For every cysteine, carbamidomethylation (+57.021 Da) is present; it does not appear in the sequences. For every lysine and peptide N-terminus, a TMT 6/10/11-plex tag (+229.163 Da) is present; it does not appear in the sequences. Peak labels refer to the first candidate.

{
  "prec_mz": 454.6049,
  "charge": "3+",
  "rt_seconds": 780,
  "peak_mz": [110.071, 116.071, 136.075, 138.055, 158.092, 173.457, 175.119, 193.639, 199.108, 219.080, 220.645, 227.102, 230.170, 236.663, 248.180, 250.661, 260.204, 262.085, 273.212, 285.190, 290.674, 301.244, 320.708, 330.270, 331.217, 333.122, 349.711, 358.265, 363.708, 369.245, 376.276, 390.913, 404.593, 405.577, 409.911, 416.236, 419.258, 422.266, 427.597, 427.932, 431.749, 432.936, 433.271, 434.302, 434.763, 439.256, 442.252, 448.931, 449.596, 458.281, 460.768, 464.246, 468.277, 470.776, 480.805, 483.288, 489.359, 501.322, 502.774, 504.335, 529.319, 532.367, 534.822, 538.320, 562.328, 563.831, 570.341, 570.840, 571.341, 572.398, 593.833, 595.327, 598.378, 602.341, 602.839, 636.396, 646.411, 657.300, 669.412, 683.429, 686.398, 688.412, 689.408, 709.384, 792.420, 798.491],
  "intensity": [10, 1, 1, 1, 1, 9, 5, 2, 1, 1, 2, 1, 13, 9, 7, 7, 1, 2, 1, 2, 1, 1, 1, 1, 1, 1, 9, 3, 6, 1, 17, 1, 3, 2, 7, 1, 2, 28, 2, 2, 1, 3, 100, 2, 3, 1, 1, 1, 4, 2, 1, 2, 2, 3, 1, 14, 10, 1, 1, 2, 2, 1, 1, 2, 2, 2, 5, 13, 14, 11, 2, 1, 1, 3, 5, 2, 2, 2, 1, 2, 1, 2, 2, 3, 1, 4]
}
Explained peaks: y1 +K at 376.28; y2 +L at 489.36; y3 +M(+15.99) at 636.40; y5^2 +PE at 431.75; b1^2 +R at 193.64; b2^2 +N at 250.66; b4^2 +PE at 363.71; y1-H2O at 358.27; y3-CH4SO at 572.40; y5-CH4SO at 798.49; b2-NH3 at 483.29; b3-NH3^2 at 290.67; b4-NH3 at 709.38; p-CH4SO^3 at 433.27; p-NH3^3 at 448.93; cleaved tag at 230.17
Peptide matches:
1. RNPEM(+15.99)LK (0.99)
Modifications: oxidation on M5
Theoretical neutral mass: 1360.7903 Da
Matched intensity: 48%
Backbone bonds with an ion: 5 of 6
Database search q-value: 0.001
Taxon: Homo sapiens
Measured neutral mass: 1360.793 Da

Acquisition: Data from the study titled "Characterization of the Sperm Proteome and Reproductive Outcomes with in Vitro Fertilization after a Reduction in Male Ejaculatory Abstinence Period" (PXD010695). Sample species: Homo sapiens. Sample details: material: sperm from semen; clinical group: normal. The peptides come from proteins digested with trypsin. Run on Orbitrap Fusion, fragmented with HCD.